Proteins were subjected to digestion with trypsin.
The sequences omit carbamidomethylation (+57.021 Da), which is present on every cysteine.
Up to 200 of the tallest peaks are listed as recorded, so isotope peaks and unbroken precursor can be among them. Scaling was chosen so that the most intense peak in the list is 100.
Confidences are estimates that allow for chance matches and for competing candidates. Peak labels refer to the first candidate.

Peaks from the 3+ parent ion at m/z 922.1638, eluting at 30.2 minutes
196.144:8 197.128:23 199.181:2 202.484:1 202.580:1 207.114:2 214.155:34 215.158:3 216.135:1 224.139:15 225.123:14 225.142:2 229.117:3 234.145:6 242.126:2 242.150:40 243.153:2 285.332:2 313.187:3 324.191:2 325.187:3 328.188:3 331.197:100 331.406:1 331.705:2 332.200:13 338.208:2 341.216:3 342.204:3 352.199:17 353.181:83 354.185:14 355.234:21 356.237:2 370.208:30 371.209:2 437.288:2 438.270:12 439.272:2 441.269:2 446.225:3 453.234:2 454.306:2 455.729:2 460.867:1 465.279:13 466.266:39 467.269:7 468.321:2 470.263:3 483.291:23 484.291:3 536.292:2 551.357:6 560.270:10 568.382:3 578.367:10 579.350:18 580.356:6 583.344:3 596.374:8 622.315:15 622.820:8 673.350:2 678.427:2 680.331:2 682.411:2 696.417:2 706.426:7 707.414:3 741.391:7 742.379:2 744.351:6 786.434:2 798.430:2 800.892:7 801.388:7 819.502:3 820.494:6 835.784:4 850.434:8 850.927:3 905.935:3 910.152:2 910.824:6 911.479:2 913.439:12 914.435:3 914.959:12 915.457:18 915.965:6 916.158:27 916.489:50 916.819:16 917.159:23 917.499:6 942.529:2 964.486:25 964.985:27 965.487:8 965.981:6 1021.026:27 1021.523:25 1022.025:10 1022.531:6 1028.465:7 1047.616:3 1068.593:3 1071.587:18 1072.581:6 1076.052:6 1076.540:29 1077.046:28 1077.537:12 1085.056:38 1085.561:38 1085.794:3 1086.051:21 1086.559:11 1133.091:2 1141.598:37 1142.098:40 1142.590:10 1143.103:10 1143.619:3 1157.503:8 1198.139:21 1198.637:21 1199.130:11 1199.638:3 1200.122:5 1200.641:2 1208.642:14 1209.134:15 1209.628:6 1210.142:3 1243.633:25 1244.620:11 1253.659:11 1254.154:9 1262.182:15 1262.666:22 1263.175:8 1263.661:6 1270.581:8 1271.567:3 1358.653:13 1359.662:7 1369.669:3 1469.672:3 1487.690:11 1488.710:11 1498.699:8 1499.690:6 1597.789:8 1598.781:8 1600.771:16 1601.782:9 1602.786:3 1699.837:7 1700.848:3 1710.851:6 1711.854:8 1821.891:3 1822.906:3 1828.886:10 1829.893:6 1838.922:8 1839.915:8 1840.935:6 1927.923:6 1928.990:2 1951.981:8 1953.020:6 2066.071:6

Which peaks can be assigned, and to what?
mz,ion
214.155,a2
215.158,a2 13C
216.135,y2-H2O
224.139,b2-H2O
225.123,b2-NH3
225.142,b2-H2O 13C
229.117,internal VE
234.145,y2
242.150,b2
243.153,b2 13C
313.187,y3-H2O
324.191,internal LVE-H2O
328.188,internal VEV
331.197,y3
332.200,y3 13C
341.216,internal QLV
342.204,internal LVE
352.199,b3-H2O
353.181,b3-NH3
354.185,b3-NH3 13C
355.234,internal LQL
356.237,internal LQL 13C
370.208,b3
371.209,b3 13C
441.269,internal LVEV
446.225,y4
465.279,b4-H2O
466.266,b4-NH3
467.269,b4-NH3 13C
468.321,internal LQLI
470.263,internal QLVE
483.291,b4
484.291,b4 13C
536.292,y9^2+
560.270,y5
568.382,a5
578.367,b5-H2O
579.350,b5-NH3
580.356,b5-NH3 13C
596.374,b5
622.315,y11^2+
622.820,y11^2+ 13C
673.350,y6
706.426,b6-H2O
707.414,b6-NH3
744.351,y13^2+
786.434,y7
800.892,y14^2+
801.388,y14^2+ 13C
819.502,b7-H2O
820.494,b7-NH3
850.434,y15^2+
905.935,y16-H2O^2+
914.959,y16^2+
915.457,y16^2+ 13C
915.965,y16^2+ 13C2
916.158,parent-H2O^3+
916.489,parent-NH3^3+
916.819,parent-NH3^3+ 13C
917.159,parent-NH3^3+ 13C2
917.499,parent-NH3^3+ 13C3
942.529,y8
964.486,y17^2+
964.985,y17^2+ 13C
965.487,y17^2+ 13C2
965.981,y17^2+ 13C3
1021.026,y18^2+
1021.523,y18^2+ 13C
1022.025,y18^2+ 13C2
1022.531,y18^2+ 13C3
1047.616,b9-H2O
1071.587,y9
1072.581,y9 13C
1076.052,y19-H2O^2+
1076.540,y19-NH3^2+
1077.046,y19-NH3^2+ 13C
1085.056,y19^2+
1085.561,y19^2+ 13C
1133.091,y20-NH3^2+
1141.598,y20^2+
1142.098,y20^2+ 13C
1142.590,y20^2+ 13C2
1198.139,y21^2+
1198.637,y21^2+ 13C
1199.130,y21^2+ 13C2
1199.638,y21^2+ 13C3
1208.642,b21-H2O^2+
1209.134,b21-H2O^2+ 13C
1209.628,b21-H2O^2+ 13C2
1243.633,y11
1253.659,y22-NH3^2+
1254.154,y22-NH3^2+ 13C
1262.182,y22^2+
1358.653,y12
1359.662,y12 13C
1469.672,y13-H2O
1487.690,y13
1600.771,y14
1601.782,y14 13C
1602.786,y14 13C2
1699.837,y15
1700.848,y15 13C
1828.886,y16
1829.893,y16 13C

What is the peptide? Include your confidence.
QLQLIQLVEVLEDGDERLINDPSK, very high, 99%

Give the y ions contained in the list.
y2, y3, y4, y5, y6, y7, y8, y9, y11, y12, y13, y14, y15, y16, y17, y18, y19, y20, y21 and y22.